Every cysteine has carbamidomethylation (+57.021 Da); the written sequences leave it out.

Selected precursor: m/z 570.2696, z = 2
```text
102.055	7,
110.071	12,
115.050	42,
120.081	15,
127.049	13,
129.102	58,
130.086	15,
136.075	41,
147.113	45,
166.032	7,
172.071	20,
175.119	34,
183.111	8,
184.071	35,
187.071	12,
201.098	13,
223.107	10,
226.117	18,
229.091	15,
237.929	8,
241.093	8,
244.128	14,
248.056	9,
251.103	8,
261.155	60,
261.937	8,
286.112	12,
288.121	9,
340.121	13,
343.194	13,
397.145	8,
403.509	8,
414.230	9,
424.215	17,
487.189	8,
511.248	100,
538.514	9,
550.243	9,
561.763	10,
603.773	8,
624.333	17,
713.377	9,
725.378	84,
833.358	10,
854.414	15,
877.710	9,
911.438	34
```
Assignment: GGGGGETISYNK, 99%
Elemental formula: C47H74N14O19
Monoisotopic mass: 1138.5255 Da
Mass error: -0.7 ppm
Bond coverage: 10 of 11
Protein's organism: Dictyostelium discoideum
Precursor neutral mass: 1138.525 Da
Peak annotations:
511.25 y4
725.38 y6
261.16 y2
129.10 y1-H2O
147.11 y1
115.05 b2
136.08 immonium Y
911.44 y8
172.07 b3
424.22 y3
624.33 y5
130.09 y1-NH3
854.41 y7
229.09 b4
244.13 y2-NH3
201.10 a4
187.07 internal-GE
286.11 b5
223.11 internal-SY-CO
561.76 prec-NH3++
397.15 b6-H2O
251.10 internal-SY
102.06 immonium E

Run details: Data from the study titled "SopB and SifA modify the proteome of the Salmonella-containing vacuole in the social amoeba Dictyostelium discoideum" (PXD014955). The study covers Dictyostelium discoideum and Salmonella enterica subsp. enterica serovar Typhimurium str. 14028S. The sample: fraction: gel slice 1. Enzyme used for proteolysis: trypsin. Fragmentation by HCD; spectra measured on Q Exactive.